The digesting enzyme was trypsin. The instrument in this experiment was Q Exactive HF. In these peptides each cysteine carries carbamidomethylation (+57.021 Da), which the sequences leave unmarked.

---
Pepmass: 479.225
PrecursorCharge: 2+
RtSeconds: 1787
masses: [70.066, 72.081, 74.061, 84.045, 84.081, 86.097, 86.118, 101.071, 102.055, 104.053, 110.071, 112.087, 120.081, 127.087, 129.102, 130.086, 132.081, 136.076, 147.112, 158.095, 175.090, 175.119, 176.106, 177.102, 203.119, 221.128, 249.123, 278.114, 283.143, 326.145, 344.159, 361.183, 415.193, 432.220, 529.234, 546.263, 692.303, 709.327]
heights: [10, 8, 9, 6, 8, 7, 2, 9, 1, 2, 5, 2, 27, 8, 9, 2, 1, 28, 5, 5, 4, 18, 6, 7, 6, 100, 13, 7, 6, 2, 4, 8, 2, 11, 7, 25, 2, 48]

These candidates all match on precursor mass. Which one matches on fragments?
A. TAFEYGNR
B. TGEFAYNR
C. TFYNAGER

Result: C, TFYNAGER. b and y ions that find a matching peak: 1 for A, 1 for B and 6 for C.

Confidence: very strong
Assignments: {"74.061": "a1", "84.045": "Imm-E-H2O", "102.055": "Imm-E", "112.087": "Imm-R-NH3", "120.081": "Imm-F", "136.076": "Imm-Y", "175.119": "y1", "221.128": "a2", "249.123": "b2", "278.114": "int. YN", "344.159": "y3-NH3", "361.183": "y3", "415.193": "y4-NH3", "432.220": "y4", "529.234": "y5-NH3", "546.263": "y5", "692.303": "y6-NH3", "709.327": "y6"}